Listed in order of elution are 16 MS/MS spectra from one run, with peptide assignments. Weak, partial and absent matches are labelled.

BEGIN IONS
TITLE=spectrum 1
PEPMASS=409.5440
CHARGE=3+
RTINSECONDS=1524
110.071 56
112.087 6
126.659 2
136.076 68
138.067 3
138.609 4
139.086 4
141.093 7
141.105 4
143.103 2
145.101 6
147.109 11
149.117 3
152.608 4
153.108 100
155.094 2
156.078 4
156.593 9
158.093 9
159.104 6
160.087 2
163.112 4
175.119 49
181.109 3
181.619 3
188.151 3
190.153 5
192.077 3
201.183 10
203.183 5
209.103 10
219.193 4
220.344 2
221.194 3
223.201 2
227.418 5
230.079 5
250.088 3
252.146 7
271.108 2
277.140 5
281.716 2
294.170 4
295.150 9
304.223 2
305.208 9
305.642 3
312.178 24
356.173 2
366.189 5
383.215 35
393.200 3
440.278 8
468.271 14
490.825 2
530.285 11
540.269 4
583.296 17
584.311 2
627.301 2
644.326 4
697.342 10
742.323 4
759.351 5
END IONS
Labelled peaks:
immonium Y 136.076
immonium H 110.071
y(1) 175.119
y(3) 383.215
y(2) 312.178
b(2) 583.296
b(1) 468.271
y(4) 530.285
b(3) 697.342
internal AH 209.103
y(2)-NH3 295.150
y(1)-NH3 158.093
y(2) 2+ 156.593
a(1) 440.278
immonium R-NH3 112.087
y(6) 759.351
internal DN 230.079
y(3)-NH3 366.189
y(5) 644.326
y(6)-NH3 742.323
internal AH-CO 181.109
y(5)-NH3 627.301
internal FAH 356.173
Assignment: (itraq8)-YDNFAHR [0.99]
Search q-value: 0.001

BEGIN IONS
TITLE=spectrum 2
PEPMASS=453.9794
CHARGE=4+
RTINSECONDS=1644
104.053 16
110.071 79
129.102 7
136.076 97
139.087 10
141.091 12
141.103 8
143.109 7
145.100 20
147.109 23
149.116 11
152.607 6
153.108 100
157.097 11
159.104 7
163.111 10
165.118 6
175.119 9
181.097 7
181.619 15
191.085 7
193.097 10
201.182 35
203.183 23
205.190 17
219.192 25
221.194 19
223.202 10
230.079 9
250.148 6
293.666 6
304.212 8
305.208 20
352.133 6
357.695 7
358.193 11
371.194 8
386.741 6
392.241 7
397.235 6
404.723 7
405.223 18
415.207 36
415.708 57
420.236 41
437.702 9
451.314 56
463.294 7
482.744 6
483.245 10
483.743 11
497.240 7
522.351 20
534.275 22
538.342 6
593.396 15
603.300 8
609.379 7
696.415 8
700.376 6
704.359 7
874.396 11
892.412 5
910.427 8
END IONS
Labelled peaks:
immonium Y 136.076
y(1) 451.314
b(1) 420.236
b(2) 534.275
y(2) 522.351
tag ion 305.208
immonium M 104.053
y(3) 593.396
b(6) 910.427
b(3)-H2O 603.300
a(1) 392.241
b(4)-H2O 704.359
b(6)-H2O 892.412
Assignment: (itraq8)-DNSTMGYM(ox)AAK(itraq8) [0.70]; alternatively (itraq8)-DNSTM(ox)GYMAAK(itraq8) [0.25]
Too few site-determining ions to place the modification firmly.

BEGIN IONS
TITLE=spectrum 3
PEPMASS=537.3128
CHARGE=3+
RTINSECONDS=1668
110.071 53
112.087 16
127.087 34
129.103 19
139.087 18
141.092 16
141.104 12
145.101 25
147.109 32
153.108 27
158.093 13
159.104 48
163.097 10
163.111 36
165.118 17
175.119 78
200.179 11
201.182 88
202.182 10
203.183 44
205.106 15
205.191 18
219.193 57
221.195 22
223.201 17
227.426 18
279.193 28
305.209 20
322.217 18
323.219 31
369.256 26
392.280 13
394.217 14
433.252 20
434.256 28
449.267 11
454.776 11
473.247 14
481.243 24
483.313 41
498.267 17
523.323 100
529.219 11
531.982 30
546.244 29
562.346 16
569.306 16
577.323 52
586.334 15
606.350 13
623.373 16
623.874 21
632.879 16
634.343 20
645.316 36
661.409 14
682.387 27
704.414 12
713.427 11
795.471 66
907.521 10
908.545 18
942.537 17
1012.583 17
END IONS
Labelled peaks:
y(1) 175.119
b(3) 2+ 483.313
y(6) 645.316
y(5) 546.244
b(1) 2+ 369.256
tag ion 305.209
immonium R-NH3 112.087
y(1)-NH3 158.093
y(5)-NH3 529.219
Assignment: (itraq8)-K(itraq8)LDVPC(cam)GGR [0.90]
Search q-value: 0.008

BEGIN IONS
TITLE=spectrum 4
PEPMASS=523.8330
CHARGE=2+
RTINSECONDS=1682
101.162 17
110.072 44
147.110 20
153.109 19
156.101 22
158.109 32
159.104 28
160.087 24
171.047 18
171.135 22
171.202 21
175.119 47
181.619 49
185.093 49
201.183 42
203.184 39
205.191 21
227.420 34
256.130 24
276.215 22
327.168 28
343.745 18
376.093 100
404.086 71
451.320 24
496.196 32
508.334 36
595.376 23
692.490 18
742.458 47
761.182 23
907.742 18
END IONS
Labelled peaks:
b(2) 185.093
y(1) 175.119
b(4) 327.168
b(3) 256.130
Assignment: (ac)-AAAALK(itraq8)R [0.90]
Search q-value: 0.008

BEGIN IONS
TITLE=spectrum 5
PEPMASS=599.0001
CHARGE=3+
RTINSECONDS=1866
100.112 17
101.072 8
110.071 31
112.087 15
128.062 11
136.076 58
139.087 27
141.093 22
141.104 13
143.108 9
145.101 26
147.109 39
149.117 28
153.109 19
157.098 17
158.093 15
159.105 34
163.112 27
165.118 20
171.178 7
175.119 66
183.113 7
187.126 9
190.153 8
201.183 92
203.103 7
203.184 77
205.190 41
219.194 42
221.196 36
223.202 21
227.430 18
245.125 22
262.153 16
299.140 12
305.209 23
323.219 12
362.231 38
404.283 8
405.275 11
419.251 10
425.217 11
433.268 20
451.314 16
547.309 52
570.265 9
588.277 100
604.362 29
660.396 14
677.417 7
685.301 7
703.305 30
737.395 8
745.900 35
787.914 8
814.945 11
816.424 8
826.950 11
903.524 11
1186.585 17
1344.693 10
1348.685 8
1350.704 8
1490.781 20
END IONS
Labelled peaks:
y(4) 588.277
y(1) 175.119
immonium Y 136.076
b(3) 547.309
b(1) 362.231
y(5) 703.305
b(6) 2+ 604.362
y(2)-NH3 245.125
b(2) 433.268
y(2) 262.153
immonium R-NH3 112.087
y(1)-NH3 158.093
b(4) 660.396
y(3) 425.217
a(2) 405.275
y(4)-H2O 570.265
y(5)-H2O 685.301
Assignment: (itraq8)-GANLK(itraq8)DYYSR [0.99]
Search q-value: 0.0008

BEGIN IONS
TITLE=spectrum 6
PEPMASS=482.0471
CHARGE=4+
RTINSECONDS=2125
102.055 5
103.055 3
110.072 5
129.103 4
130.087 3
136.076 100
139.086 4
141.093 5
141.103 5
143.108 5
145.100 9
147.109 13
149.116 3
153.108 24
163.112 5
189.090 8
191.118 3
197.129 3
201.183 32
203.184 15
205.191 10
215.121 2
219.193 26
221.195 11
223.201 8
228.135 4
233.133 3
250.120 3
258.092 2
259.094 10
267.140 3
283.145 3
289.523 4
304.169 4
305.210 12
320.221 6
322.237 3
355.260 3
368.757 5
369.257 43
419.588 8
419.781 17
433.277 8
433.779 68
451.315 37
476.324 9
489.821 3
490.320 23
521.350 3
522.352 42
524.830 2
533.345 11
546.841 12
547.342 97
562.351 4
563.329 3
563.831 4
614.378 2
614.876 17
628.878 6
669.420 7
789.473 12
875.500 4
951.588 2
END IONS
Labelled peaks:
immonium Y 136.076
b(4) 2+ 547.342
b(2) 2+ 433.779
b(1) 2+ 369.257
y(2) 522.352
y(1) 451.315
b(3) 2+ 490.320
tag ion 305.210
y(3) 669.420
b(5) 2+ 628.878
immonium E 102.055
internal LN 228.135
Assignment: (itraq8)-K(itraq8)ELNYFAK(itraq8) [0.99]
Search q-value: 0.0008

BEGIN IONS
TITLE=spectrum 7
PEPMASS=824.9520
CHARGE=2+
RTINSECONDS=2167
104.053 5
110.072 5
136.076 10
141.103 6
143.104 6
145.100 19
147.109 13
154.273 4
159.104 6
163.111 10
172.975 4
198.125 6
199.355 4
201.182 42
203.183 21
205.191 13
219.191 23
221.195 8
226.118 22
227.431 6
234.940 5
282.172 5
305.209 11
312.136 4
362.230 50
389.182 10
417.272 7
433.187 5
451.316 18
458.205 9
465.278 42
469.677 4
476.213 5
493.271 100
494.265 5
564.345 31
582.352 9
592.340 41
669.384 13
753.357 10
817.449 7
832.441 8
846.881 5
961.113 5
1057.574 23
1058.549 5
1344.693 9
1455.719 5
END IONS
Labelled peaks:
b(2) 493.271
b(1) 362.230
a(2) 465.278
b(3) 592.340
a(3) 564.345
y(6) 1057.574
internal PQ 226.118
y(1) 451.316
y(3) 669.384
tag ion 305.209
internal PQY 389.182
immonium Y 136.076
y(2) 582.352
y(4) 832.441
b(5) 817.449
internal PQYS 476.213
immonium M 104.053
Assignment: (itraq8)-GMVPQYSMK(itraq8) [0.99]
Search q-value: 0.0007

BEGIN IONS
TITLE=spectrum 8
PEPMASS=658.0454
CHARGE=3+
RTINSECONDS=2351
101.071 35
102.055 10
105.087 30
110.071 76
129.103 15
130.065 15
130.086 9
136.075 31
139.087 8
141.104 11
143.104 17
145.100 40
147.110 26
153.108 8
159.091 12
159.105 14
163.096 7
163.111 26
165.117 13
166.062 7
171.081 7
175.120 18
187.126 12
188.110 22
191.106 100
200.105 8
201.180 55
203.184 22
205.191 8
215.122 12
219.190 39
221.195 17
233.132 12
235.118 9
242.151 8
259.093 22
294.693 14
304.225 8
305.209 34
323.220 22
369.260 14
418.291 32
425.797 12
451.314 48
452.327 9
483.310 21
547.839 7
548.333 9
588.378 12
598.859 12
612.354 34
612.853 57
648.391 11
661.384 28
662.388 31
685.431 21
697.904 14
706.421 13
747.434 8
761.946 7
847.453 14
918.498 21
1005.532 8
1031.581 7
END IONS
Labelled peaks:
immonium H 110.071
y(1) 451.314
immonium Q 101.071
b(1) 418.291
b(3) 661.384
y(3) 685.431
b(5) 918.498
y(2) 2+ 294.693
b(4) 847.453
y(2) 588.378
immonium W 159.091
b(6) 1031.581
Assignment: (itraq8)-LQDWALQQPHK(itraq8) [0.99]
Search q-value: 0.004

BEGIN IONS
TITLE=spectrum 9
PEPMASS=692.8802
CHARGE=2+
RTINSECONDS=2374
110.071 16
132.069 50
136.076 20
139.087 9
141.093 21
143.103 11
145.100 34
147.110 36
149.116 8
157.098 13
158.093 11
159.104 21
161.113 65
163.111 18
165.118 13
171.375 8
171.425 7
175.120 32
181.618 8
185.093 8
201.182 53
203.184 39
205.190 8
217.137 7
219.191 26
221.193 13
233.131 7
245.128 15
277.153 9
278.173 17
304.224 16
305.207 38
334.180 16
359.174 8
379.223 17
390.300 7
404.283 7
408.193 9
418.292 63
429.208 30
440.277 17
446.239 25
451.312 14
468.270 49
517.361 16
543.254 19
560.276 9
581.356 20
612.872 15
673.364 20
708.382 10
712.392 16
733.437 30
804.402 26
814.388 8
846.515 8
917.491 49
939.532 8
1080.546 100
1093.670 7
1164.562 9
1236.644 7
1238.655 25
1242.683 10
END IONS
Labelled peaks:
b(1) 468.270
y(8) 917.491
y(1) 175.120
y(4)-NH3 429.208
y(7) 804.402
y(4) 446.239
b(2) 581.356
y(6) 673.364
immonium Y 136.076
y(5)-NH3 543.254
a(1) 440.277
b(3) 712.392
y(2)-NH3 245.128
y(1)-NH3 158.093
y(5) 560.276
b(5) 939.532
internal MLN 359.174
Assignment: (itraq8)-YIMLNPSSR [0.99]
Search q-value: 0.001

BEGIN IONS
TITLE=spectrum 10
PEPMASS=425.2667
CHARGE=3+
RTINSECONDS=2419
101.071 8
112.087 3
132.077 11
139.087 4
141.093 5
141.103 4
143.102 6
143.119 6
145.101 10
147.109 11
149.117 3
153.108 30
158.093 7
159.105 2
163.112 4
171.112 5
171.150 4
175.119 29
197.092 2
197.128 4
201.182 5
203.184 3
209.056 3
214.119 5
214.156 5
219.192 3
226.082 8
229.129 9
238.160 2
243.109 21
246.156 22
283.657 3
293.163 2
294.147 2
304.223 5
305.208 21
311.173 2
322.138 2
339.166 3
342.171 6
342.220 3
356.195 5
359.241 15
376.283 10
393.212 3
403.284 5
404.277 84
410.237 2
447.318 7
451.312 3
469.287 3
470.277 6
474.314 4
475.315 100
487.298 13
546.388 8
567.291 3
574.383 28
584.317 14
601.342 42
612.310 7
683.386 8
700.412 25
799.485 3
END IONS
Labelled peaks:
b(2) 475.315
b(1) 404.277
y(5) 601.342
y(1) 175.119
b(3) 574.383
y(6) 700.412
y(2) 246.156
internal NQ 243.109
y(3) 359.241
y(5)-NH3 584.317
y(4) 487.298
a(1) 376.283
y(2)-NH3 229.129
y(6)-NH3 683.386
immonium Q 101.071
a(3) 546.388
y(1)-NH3 158.093
a(2) 447.318
y(4)-NH3 470.277
internal AV-CO 143.119
internal VN 214.119
internal NQI 356.195
internal AV 171.112
y(4)-H2O 469.287
y(7) 799.485
immonium R-NH3 112.087
Assignment: (itraq8)-VAVVNQIAR [0.99]
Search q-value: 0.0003

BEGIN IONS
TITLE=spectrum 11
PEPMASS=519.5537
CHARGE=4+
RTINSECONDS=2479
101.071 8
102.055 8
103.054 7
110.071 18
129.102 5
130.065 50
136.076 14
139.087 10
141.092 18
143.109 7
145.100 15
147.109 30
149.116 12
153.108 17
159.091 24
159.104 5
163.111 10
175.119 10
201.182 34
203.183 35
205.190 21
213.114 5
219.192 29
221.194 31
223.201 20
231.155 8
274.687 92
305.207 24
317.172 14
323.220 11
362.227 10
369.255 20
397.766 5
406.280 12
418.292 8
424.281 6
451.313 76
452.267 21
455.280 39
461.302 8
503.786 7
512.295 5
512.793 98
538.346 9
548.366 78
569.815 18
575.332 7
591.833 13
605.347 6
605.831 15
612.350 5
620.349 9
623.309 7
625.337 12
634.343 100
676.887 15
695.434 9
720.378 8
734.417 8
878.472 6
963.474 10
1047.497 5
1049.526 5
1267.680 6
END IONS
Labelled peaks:
b(6) 2+ 634.343
b(4) 2+ 512.793
y(2) 2+ 274.687
y(2) 548.366
y(1) 451.313
b(3) 2+ 455.280
tag ion 305.207
immonium W 159.091
b(1) 2+ 369.255
b(5) 2+ 605.831
b(6)-H2O 2+ 625.337
y(3) 695.434
b(4)-H2O 2+ 503.786
b(6) 1267.680
b(2) 2+ 397.766
Assignment: (itraq8)-K(itraq8)GDDWGIFPK(itraq8) [0.99]
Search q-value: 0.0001

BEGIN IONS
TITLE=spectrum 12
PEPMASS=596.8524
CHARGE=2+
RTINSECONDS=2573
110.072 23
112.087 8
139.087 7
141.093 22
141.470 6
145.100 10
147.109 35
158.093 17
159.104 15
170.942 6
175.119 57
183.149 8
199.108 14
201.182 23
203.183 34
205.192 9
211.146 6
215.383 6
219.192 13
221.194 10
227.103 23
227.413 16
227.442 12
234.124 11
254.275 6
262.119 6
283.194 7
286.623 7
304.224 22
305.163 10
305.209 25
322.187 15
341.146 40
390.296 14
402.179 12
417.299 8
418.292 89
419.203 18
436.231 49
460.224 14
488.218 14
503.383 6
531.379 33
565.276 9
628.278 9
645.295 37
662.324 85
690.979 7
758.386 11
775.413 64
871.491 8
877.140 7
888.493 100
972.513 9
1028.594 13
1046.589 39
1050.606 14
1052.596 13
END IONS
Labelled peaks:
b(1) 418.292
y(5) 662.324
y(6) 775.413
y(1) 175.119
y(3) 436.231
internal PEN 341.146
y(5)-NH3 645.295
b(2) 531.379
internal PE 227.103
y(3)-NH3 419.203
y(1)-NH3 158.093
y(2) 322.187
internal PE-CO 199.108
a(1) 390.296
internal PENF 488.218
y(6)-NH3 758.386
internal NF-CO 234.124
y(2)-NH3 305.163
y(4) 565.276
internal LP-CO 183.149
immonium R-NH3 112.087
internal NF 262.119
a(2) 503.383
internal LP 211.146
Assignment: (itraq8)-LLPENFR [0.95]
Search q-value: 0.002

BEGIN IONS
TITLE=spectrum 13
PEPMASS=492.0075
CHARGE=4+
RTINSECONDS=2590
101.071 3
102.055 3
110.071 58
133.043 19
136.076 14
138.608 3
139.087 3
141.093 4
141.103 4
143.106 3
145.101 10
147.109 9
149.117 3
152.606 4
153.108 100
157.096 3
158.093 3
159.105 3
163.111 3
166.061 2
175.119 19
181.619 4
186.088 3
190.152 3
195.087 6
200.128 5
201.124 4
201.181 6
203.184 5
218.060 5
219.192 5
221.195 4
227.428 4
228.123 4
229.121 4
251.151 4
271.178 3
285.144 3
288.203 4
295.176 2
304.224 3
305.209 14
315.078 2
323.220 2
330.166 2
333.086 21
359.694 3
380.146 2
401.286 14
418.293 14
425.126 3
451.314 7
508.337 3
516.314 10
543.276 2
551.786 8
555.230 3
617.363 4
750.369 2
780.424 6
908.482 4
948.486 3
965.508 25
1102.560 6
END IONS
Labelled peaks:
immonium H 110.071
y(8) 965.508
internal C(cam)GD 333.086
immonium C(cam) 133.043
y(1) 175.119
y(3) 401.286
b(1) 418.293
immonium Y 136.076
y(4) 516.314
y(9) 2+ 551.786
y(9) 1102.560
y(6) 780.424
y(5) 617.363
y(2) 288.203
y(7) 908.482
y(2)-NH3 271.178
y(1)-NH3 158.093
immonium Q 101.071
y(8)-NH3 948.486
internal TDL 330.166
y(9)-NH3 2+ 543.276
b(4) 750.369
internal YTD 380.146
Assignment: (itraq8)-IC(cam)GDIHGQYTDLLR [0.99]
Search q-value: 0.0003

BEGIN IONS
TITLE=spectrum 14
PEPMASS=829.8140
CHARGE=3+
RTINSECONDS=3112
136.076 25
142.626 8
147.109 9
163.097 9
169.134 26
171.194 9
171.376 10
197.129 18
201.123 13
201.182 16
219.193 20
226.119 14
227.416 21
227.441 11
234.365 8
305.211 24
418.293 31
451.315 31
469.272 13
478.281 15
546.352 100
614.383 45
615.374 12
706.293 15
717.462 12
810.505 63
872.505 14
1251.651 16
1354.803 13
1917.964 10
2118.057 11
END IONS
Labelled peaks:
b(2) 546.352
y(4) 810.505
y(2) 614.383
y(1) 451.315
b(1) 418.293
internal PV-CO 169.134
immonium Y 136.076
tag ion 305.211
internal PV 197.129
b(8) 1251.651
b(5) 872.505
internal QP 226.119
internal TV 201.123
Assignment: (itraq8)-LQPQTTYDITVLPVYK(itraq8) [0.90]
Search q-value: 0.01

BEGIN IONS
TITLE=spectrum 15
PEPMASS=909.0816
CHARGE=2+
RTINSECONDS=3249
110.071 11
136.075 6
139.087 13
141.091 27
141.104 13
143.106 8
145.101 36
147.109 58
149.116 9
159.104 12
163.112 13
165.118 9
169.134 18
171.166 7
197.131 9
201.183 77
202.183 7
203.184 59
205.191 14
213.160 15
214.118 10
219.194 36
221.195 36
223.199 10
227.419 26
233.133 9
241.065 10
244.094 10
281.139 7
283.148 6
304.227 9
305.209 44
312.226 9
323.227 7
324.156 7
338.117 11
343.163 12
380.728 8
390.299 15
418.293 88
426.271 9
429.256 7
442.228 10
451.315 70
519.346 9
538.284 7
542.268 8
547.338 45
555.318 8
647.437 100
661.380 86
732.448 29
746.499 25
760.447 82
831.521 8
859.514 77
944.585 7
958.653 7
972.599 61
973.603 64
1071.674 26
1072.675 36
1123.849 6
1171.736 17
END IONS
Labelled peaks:
y(3) 647.437
b(1) 418.293
b(3) 661.380
b(4) 760.447
b(5) 859.514
y(1) 451.315
b(6) iso1 973.603
b(6) 972.599
b(2) 547.338
tag ion 305.209
a(4) 732.448
b(7) 1071.674
y(4) 746.499
a(1) 390.299
internal VL 213.160
internal NV 214.118
internal ENVV 442.228
internal VVL 312.226
internal NVVL 426.271
a(2) 519.346
a(5) 831.521
y(6) 958.653
Assignment: (itraq8)-IENVVLVVPVK(itraq8) [0.99]
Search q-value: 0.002

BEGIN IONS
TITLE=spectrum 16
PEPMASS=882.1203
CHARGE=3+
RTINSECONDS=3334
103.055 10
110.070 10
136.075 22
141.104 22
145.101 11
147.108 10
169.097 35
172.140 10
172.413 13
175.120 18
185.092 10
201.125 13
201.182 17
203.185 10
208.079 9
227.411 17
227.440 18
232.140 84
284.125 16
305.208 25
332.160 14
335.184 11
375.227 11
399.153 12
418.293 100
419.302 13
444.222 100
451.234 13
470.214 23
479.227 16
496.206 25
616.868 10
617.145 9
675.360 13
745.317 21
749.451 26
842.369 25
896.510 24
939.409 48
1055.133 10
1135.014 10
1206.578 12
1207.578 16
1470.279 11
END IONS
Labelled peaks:
y(4) 444.222
b(1) 418.293
y(2) 232.140
y(9) 939.409
internal PA 169.097
b(4) 749.451
y(8) 842.369
internal PPGED 496.206
b(5) 896.510
y(9) 2+ 470.214
internal PA-CO 141.104
immonium Y 136.075
y(7) 745.317
y(1) 175.120
internal PAYF 479.227
y(12) iso1 1207.578
internal DPA 284.125
internal PAY 332.160
internal TV 201.125
y(12) 1206.578
internal PGED 399.153
Assignment: (itraq8)-IPAYFITVNDPAVPPGEDPDGR [0.90]
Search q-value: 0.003

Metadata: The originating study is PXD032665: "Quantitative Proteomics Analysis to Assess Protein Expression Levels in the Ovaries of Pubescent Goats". Sample species: Capra hircus. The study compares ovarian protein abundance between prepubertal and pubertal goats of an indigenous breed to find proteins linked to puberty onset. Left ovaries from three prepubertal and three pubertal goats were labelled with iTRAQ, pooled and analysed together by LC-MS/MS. Conditions of this sample: strain: Anhui white goat; material: ovary; itraq mix: prepubertal and pubertal ovaries. Protease used: trypsin. Note that the instrument was Q Exactive HF.